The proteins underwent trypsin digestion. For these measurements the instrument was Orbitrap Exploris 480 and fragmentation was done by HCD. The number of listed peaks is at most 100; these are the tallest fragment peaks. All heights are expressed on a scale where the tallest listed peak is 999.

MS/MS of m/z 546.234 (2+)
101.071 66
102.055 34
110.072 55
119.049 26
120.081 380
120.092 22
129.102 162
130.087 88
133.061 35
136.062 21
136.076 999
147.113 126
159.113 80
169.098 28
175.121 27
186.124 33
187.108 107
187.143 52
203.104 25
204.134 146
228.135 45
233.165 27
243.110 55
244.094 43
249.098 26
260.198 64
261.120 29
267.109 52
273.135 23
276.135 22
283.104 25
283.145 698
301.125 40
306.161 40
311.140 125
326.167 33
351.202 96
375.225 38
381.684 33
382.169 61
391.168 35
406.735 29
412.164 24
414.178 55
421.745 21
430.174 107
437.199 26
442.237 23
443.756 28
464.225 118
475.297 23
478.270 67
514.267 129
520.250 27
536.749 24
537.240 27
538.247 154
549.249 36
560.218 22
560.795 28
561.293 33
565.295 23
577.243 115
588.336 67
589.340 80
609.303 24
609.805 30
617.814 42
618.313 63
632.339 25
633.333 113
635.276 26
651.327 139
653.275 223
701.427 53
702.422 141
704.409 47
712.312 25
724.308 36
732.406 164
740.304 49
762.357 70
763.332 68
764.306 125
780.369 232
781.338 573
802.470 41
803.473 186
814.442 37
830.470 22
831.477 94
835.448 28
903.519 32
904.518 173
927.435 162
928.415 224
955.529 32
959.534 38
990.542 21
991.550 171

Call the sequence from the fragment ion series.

The uncharged mass of the precursor at m/z 546.234 (2+) is 1090.453 Da.

y series from the C-terminal end, starting value H2O + H+ (19.018):
y1 175.121: +156.103 = R
y2 306.161: +131.040 = M
y3 437.199: +131.038 = M
y4 538.247: +101.048 = T
y5 653.275: +115.028 = D
y6 781.338: +128.063 = Q
y7 928.415: +147.077 = F
Step from the final y ion to the whole peptide (MH+): 163.05 = Y

The peptide YFQDTMMR is the match, with a theoretical mass of 1090.458 Da.

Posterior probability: 90%
Peak identities: 101.07 [immonium Q], 120.08 [immonium F], 136.08 [immonium Y], 175.12 [y1], 244.09 [internal QD], 276.14 [internal FQ], 283.15 [a2], 306.16 [y2], 311.14 [b2], 382.17 [y6-H2O^2], 391.17 [y6^2], 437.20 [y3], 537.24 [parent-H2O^2], 538.25 [y4], 635.28 [y5-H2O], 653.28 [y5], 763.33 [y6-H2O], 764.31 [y6-NH3], 781.34 [y6], 928.42 [y7]
Likely interfering peptide: YFEHYFGK [z=2] - 147.11 [y1], 204.13 [y2], 351.20 [y3], 514.27 [y4], 577.24 [b4], 651.33 [y5], 740.30 [b5], 780.37 [y6], 927.44 [y7]